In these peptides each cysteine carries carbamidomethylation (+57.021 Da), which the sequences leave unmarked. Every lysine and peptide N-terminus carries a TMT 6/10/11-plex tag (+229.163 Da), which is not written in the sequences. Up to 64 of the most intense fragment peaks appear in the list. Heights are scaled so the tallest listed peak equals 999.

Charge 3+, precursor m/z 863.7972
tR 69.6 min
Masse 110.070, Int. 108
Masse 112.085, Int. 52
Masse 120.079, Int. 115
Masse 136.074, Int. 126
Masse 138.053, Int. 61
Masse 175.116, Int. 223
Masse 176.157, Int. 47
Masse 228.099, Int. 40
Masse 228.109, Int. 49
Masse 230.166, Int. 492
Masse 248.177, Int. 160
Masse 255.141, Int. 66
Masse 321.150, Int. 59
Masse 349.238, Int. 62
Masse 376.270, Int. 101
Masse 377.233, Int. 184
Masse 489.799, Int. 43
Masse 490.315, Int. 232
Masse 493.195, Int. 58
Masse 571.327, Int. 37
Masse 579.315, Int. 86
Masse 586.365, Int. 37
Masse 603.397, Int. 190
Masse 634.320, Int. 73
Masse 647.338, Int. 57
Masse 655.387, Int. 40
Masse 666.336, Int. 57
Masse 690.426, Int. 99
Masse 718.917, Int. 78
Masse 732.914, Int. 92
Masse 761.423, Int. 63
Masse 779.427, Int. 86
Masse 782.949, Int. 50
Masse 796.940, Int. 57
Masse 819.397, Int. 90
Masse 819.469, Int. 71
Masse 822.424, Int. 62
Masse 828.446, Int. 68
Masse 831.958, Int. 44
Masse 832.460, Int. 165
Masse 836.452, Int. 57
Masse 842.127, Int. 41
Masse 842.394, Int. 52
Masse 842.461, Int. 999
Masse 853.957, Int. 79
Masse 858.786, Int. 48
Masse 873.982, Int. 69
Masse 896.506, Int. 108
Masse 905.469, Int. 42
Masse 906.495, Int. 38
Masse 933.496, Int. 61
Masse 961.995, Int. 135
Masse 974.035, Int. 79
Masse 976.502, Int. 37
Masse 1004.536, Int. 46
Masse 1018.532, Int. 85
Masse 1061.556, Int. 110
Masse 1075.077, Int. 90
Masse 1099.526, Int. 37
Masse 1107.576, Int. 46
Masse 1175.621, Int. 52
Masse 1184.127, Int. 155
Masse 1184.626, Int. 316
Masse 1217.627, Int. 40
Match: FLLSESGSGKGAAM(ox)VTAVAYR
Probability: 99%
Calculated monoisotopic mass: 2588.4038 Da; Precursor error: -13.1 ppm; Backbone bonds with an ion: 14 of 20; Taxon: Mus musculus; Residues the ladder does not order: G7-G9, V15-T16, A17-Y20
Identified fragments:
175.116,y1
579.315,y5
779.427,y7
377.233,b1
490.315,b2
603.397,b3
690.426,b4
819.469,b5
906.495,b6
1107.576,b9
732.914,b10 2+
761.423,b11 2+
796.940,b12 2+
832.460,b13 2+
321.150,y2-NH3
933.496,y9-CH4SO
1004.536,y10-CH4SO
1061.556,y11-CH4SO
349.238,a1
842.461,prec-CH4SO 3+
112.085,immonium R-NH3
120.079,immonium F
136.074,immonium Y
230.166,tag ion

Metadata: The biological source of the sample is Mus musculus. Conditions of this sample: run type: fraction series; material: striatum; mixed conditions: vehicle + L-dopa and sitagliptin + L-dopa; fraction: fraction 03. The proteins had been digested by trypsin. Peptides were fragmented with HCD and the spectra were recorded on Orbitrap Exploris 240.